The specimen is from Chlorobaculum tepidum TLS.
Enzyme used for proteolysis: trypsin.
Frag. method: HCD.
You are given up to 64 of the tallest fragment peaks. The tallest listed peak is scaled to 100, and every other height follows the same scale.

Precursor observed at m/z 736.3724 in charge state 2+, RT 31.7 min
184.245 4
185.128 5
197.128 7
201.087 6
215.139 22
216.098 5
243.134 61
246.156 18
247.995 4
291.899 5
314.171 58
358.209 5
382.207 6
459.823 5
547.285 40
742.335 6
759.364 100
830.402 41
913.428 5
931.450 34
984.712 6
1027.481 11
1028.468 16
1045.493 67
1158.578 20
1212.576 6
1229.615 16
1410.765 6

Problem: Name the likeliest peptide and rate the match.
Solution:
- IEALNTAPDATEAR, 0.99

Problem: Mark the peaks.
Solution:
int. AL: 185.128
int. EA: 201.087
a2: 215.139
int. NT: 216.098
b2: 243.134
y2: 246.156
b3: 314.171
y5: 547.285
y7-17: 742.335
y7: 759.364
y8: 830.402
y9: 931.450
y10-18: 1027.481
y10-17: 1028.468
y10: 1045.493
y11: 1158.578
y12: 1229.615

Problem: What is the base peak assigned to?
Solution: m/z 759.364 is labelled y7, which refers to the last 7 residues (PDATEAR), charge 1+.